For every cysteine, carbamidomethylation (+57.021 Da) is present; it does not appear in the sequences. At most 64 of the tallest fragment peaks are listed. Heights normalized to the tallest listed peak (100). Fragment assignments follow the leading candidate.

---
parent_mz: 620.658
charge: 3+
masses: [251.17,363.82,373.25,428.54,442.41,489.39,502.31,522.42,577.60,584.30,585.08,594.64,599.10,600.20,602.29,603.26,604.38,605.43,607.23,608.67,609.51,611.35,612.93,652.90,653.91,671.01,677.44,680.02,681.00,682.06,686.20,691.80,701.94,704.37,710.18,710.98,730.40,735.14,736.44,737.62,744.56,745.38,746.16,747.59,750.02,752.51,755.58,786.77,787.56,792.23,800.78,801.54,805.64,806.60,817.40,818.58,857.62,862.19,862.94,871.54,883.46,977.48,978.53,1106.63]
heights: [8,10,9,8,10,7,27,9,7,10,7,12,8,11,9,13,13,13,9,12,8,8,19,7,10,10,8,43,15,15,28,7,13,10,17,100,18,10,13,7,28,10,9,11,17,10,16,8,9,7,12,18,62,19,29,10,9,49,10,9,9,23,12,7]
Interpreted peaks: 373.25 y3+, 502.31 y4+, 730.40 y6+, 817.40 y7+, 977.48 y8+, 489.39 y8++, 1106.63 y9+, 805.64 y13++, 862.19 y14++, 251.17 b2+, 883.46 b7+, 442.41 b7++, 522.42 b8++, 680.02 b11++, 744.56 b12++, 800.78 b13++, 857.62 b14++, 736.44 b6-H2O+, 671.01 b11-H2O++, 737.62 b6-H2O+ isotope, 818.58 y7+ isotope, 978.53 y8+ isotope
Top candidate: HLDKFLECSLDELIK
Chance of being right: 0.99
Alternative assignments: -
PTMs: only the fixed ones; Calculated monoisotopic mass: 1858.9499 Da; Observed mass: 1858.952 Da; Residues whose order the peaks leave open: D3-L6, L10-D11

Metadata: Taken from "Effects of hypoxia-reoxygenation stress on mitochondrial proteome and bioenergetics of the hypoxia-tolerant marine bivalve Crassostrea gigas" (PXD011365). This sample is of Magallana gigas origin. Digestion enzyme: trypsin. MS2 resolution: low (0.5 m/z tolerance).